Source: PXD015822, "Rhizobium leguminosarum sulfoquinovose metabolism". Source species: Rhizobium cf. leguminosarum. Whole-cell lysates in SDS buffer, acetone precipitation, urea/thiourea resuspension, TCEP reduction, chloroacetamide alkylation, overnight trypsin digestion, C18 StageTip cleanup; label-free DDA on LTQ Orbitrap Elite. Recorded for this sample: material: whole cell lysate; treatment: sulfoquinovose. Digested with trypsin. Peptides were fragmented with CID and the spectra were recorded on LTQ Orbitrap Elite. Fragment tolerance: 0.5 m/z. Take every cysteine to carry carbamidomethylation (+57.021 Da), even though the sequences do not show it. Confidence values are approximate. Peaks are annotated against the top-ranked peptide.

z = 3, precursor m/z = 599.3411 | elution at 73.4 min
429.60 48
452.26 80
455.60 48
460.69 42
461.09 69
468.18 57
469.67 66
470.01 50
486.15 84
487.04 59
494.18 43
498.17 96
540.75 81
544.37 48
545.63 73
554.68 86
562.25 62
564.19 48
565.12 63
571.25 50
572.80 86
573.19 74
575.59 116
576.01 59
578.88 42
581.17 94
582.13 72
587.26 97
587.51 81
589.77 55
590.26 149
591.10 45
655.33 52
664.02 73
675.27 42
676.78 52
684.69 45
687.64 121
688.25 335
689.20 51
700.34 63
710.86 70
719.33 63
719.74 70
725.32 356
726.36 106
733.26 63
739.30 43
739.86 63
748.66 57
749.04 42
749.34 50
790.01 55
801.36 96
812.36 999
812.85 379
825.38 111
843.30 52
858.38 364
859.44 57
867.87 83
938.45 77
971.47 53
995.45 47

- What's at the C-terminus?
  K, that is, lysine.

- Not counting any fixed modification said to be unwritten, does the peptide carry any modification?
  No, there is none to report.

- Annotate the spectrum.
  812.36: y15++, 858.38: y8+, 688.25: y6+, 575.59: y16+++, 825.38: b8+ or b16++, 587.26: a6+, 801.36: y7+, 498.17: b10++, 554.68: b11++, 486.15: y9++, 938.45: b9+, 573.19: y5+, 469.67: b9++, 733.26: b14++, 719.33: y13++, 859.44: y8+ M+1, 971.47: y9+, 655.33: y12++, 676.78: b13++, 689.20: y6+ M+1, 995.45: b10+

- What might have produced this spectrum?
  ATGEQKPLLGLDELIAK
Estimated probability: 0.99
Close rivals: none in contention